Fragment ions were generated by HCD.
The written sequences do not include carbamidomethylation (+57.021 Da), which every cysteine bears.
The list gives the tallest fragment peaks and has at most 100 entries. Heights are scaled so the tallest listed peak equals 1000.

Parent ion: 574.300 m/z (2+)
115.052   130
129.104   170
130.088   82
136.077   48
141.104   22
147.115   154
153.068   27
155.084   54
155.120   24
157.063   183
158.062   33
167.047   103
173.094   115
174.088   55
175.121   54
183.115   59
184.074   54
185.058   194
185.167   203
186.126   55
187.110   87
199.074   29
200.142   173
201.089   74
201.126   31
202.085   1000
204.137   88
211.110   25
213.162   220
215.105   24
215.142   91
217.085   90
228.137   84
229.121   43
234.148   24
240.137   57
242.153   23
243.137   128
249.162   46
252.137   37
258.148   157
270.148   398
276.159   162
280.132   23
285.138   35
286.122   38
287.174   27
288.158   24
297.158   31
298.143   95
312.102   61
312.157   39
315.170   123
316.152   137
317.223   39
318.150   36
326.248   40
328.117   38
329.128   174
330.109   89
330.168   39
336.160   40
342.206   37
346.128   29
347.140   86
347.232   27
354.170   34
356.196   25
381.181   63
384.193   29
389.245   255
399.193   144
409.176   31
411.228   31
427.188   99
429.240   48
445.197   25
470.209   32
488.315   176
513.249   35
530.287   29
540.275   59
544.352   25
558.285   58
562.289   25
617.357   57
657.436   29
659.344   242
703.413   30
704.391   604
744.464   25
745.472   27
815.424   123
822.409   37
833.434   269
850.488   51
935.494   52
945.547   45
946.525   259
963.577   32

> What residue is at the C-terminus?
Lysine [K].

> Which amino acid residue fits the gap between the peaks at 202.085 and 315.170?
The step is 113.085; leucine or isoleucine (L/I) has residue mass 113.084 and matches it.

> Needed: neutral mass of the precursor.
It is 1146.585 Da, since (m/z − 1.00728) × 2 gives that value.

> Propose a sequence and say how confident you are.
SNLESQ(+0.98)VLEK
Assignment confidence: confident
Also possible: none

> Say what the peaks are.
y1-H2O = 129.104; y1-NH3 = 130.088; y1 = 147.115; a2 = 174.088; b2-H2O = 184.074; b2-NH3 = 185.058; VL-CO internal = 185.167; ES-H2O internal = 199.074; NL-CO internal = 200.142; Q(+0.98)V-CO internal = 201.126; b2 = 202.085; VL internal = 213.162; LE-CO internal = 215.142; ES internal = 217.085; NL internal = 228.137; Q(+0.98)V internal = 229.121; LE internal = 243.137; y2-H2O = 258.148; y2 = 276.159; a3 = 287.174; b3-H2O = 297.158; b3-NH3 = 298.143; LES-H2O internal = 312.157; b3 = 315.170; SQ(+0.98)V internal = 316.152; ESQ(+0.98)-H2O internal = 328.117; LES internal = 330.168; Q(+0.98)VL internal = 342.206; ESQ(+0.98) internal = 346.128; y3 = 389.245; b4-NH3 = 427.188; SQ(+0.98)VL internal = 429.240; ESQ(+0.98)V internal = 445.197; y4 = 488.315; y5 = 617.357; y6 = 704.391; y7-H2O = 815.424; y7 = 833.434; y8 = 946.525

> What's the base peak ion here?
m/z 202.085 represents b2, namely the first 2 residues (SN), charge 1+.

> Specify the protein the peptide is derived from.
Tubulin-specific chaperone C (TBCC, Q15814), residues 187 to 196.